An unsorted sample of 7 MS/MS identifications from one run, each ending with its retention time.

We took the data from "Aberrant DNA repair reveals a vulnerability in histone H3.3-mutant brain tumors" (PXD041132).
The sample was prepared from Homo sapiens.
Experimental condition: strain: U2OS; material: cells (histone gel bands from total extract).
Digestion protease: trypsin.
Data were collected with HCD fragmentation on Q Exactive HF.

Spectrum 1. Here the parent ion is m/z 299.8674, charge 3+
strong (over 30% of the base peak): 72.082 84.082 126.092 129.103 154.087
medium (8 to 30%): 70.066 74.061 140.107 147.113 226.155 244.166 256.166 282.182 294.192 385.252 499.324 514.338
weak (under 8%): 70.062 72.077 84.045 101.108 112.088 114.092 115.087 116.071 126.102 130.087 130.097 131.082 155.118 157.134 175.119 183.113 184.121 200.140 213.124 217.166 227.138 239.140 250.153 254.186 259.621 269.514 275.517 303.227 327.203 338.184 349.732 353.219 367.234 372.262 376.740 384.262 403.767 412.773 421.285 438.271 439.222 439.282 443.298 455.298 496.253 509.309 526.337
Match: KAK[Propionyl]AAKPK
Certainty: 90%
Annotated peaks: {"Imm-K-NH3": 84.082, "y1-H2O": 129.103, "y2": 244.166, "Imm-P": 70.066, "prec-NH3³⁺": 294.192, "y5": 514.338, "y1²⁺": 74.061, "y2-H2O": 226.155, "y7²⁺": 385.252, "y1": 147.113, "b3-NH3": 367.234, "b4-NH3": 438.271, "b3": 384.262, "y6²⁺": 349.732, "y4": 443.298, "a1": 101.108, "b2": 200.140, "AK[Propionyl]A internal": 327.203, "y1-NH3": 130.087, "y3": 372.262, "b5-NH3": 509.309, "y7-NH3²⁺": 376.740, "b4": 455.298, "b2-NH3": 183.113, "b5": 526.337, "b3-NH3²⁺": 184.121, "y2-NH3": 227.138}
Retention time: 23.2 min

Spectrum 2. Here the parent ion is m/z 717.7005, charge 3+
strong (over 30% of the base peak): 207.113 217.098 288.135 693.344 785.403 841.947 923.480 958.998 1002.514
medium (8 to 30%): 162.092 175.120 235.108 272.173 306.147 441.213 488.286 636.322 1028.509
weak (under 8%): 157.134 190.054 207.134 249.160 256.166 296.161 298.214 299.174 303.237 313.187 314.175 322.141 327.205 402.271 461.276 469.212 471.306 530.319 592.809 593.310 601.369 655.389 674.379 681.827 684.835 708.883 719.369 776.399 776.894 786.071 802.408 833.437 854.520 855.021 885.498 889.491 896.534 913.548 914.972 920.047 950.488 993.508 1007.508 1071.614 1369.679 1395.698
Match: FSAYIK[Propionyl]NSRPEANEALER
Certainty: 90%
Annotated peaks: {"y13²⁺": 785.403, "y14²⁺": 841.947, "y16²⁺": 958.998, "y15²⁺": 923.480, "y17²⁺": 1002.514, "b2-H2O": 217.098, "y12²⁺": 693.344, "a2": 207.113, "b3-H2O": 288.135, "y9": 1028.509, "b2": 235.108, "y1": 175.120, "y11²⁺": 636.322, "a4": 441.213, "y4": 488.286, "b3": 306.147, "SAY internal": 322.141, "y17-H2O²⁺": 993.508, "y13-NH3²⁺": 776.894, "y7": 802.408, "y16-NH3²⁺": 950.488, "y14-NH3²⁺": 833.437, "K[Propionyl]N internal": 299.174, "IK[Propionyl] internal": 298.214, "y10²⁺ M+1": 593.310, "b4": 469.212, "y13-H2O²⁺": 776.399, "y15-NH3²⁺": 914.972, "y10²⁺": 592.809, "y12-NH3²⁺": 684.835, "YIK[Propionyl] internal": 461.276}
Retention time: 48.3 min

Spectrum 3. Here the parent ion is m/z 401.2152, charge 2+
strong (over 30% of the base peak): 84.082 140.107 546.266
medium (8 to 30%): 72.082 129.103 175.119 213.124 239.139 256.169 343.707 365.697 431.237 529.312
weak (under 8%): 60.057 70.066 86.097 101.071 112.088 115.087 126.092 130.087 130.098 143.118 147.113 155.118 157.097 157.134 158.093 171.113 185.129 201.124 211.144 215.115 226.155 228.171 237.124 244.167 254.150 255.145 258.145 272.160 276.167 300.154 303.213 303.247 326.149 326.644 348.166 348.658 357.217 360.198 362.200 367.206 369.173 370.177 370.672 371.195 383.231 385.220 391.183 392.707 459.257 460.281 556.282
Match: AK[Propionyl]DAGQR
Certainty: 90%
Annotated peaks: {"y5": 546.266, "y1": 175.119, "y4": 431.237, "b2": 256.169, "y6²⁺": 365.697, "b2-NH3": 239.139, "y3": 360.198, "y1-NH3": 158.093, "Imm-R-NH3": 112.088, "b3": 371.195, "prec-NH3²⁺": 392.707, "a2": 228.171, "Imm-Q": 101.071}
Retention time: 23.6 min

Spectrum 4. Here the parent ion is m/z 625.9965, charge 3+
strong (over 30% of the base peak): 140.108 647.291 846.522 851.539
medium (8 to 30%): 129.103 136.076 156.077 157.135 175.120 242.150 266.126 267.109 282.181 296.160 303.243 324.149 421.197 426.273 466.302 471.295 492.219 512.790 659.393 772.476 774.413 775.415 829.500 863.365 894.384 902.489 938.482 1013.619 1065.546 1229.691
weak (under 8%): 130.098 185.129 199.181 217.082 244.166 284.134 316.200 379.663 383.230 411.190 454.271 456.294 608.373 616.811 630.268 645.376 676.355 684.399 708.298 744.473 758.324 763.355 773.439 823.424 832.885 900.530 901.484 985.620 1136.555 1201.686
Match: ILREFLGK[Propionyl]SEPEHQH
Certainty: 90%
Annotated peaks: {"y5": 647.291, "y7": 863.365, "y5²⁺": 324.149, "b6": 772.476, "b7": 829.500, "PEHQ internal": 492.219, "b8": 1013.619, "b5": 659.393, "y2-H2O": 266.126, "y3": 421.197, "b10": 1229.691, "y1": 156.077, "y2-NH3": 267.109, "y6-H2O": 758.324, "a8": 985.620, "a2": 199.181, "y2": 284.134, "y6-H2O²⁺": 379.663, "y5-NH3": 630.268}
Retention time: 48.7 min

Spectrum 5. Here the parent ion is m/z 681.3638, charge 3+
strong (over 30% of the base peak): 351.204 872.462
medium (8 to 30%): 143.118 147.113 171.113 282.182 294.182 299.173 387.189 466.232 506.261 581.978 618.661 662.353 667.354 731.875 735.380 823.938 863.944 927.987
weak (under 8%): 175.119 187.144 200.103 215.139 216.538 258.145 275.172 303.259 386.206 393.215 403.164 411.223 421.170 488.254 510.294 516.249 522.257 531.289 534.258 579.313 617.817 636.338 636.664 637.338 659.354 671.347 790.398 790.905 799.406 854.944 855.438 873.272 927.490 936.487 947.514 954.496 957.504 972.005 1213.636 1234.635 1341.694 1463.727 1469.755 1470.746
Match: VAQPK[Propionyl]EVYRQQQQQQK
Certainty: 90%
Annotated peaks: {"y13²⁺": 872.462, "y13³⁺": 581.978, "y13-NH3²⁺": 863.944, "b2": 171.113, "y14-NH3²⁺": 927.987, "a2": 143.118, "y11²⁺": 731.875, "y1": 147.113, "y12²⁺": 823.938, "y10²⁺": 667.354, "PK[Propionyl] internal": 282.182, "b3": 299.173, "AQ internal": 200.103, "y9²⁺": 617.817, "y2": 275.172, "PK[Propionyl]E-H2O internal": 393.215, "y15²⁺": 972.005, "y2-NH3": 258.145, "y14-H2O²⁺": 927.490, "PK[Propionyl]EV internal": 510.294, "PK[Propionyl]E internal": 411.223, "y3-NH3": 386.206, "y4": 531.289, "y5": 659.354, "b8-NH3": 954.496, "y14²⁺": 936.487, "y9": 1234.635}
Retention time: 36.5 min

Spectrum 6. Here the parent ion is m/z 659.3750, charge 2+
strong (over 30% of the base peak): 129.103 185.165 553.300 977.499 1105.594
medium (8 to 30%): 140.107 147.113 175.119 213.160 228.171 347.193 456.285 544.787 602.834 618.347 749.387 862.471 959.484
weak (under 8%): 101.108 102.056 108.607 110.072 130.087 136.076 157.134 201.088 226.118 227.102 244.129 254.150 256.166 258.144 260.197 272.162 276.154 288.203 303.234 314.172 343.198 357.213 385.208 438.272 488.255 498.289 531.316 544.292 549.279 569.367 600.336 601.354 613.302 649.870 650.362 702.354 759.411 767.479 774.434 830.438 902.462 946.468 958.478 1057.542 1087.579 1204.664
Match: IVKDLMSK[Propionyl]AEK
Certainty: 90%
Annotated peaks: {"y1-H2O": 129.103, "y9²⁺": 553.300, "y8": 977.499, "a2": 185.165, "y9": 1105.594, "y7": 862.471, "y6": 749.387, "y5": 618.347, "y10²⁺": 602.834, "b2": 213.160, "y1": 147.113, "VK internal": 228.171, "y9-NH3²⁺": 544.787, "b4": 456.285, "y8-H2O": 959.484, "y3": 347.193, "y1-NH3": 130.087, "y4": 531.316, "KD internal": 244.129, "K[Propionyl]AE internal": 385.208, "VKD internal": 343.198, "y2-H2O": 258.144, "y9-H2O²⁺": 544.292, "y2": 276.154, "KDL internal": 357.213, "b5": 569.367, "Imm-E": 102.056, "y10": 1204.664, "K[Propionyl]A internal": 256.166, "y5-H2O": 600.336, "SK[Propionyl] internal": 272.162, "KDLM internal": 488.255, "y9-H2O": 1087.579, "SK[Propionyl]-H2O internal": 254.150, "b4-H2O": 438.272, "AE internal": 201.088, "Imm-K": 101.108}
Retention time: 45.6 min

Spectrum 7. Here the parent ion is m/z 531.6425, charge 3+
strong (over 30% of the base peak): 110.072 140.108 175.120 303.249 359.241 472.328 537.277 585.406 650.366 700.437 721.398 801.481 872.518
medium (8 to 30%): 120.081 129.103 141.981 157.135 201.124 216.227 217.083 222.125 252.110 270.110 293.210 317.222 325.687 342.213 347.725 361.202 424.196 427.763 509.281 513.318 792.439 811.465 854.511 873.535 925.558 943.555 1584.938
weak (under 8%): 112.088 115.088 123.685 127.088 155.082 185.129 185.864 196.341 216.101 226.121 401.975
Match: HNTALLAATDLLK[Propionyl]R
Certainty: 90%
Annotated peaks: {"b5": 537.277, "y5": 700.437, "b6": 650.366, "y4": 585.406, "y3": 472.328, "y6": 801.481, "y1": 175.120, "b7": 721.398, "y7": 872.518, "Imm-H": 110.072, "y2": 359.241, "b4": 424.196, "b2": 252.110, "y8": 943.555, "TD internal": 217.083, "y8-H2O": 925.558, "a5": 509.281, "b8": 792.439, "y7-H2O": 854.511, "b6²⁺": 325.687, "b7²⁺": 361.202, "y7-H2O²⁺": 427.763, "y2-NH3": 342.213, "y4²⁺": 293.210, "AL-CO internal": 157.135, "Imm-R-NH3": 112.088, "NT internal": 216.101, "AL internal": 185.129}
Retention time: 58.7 min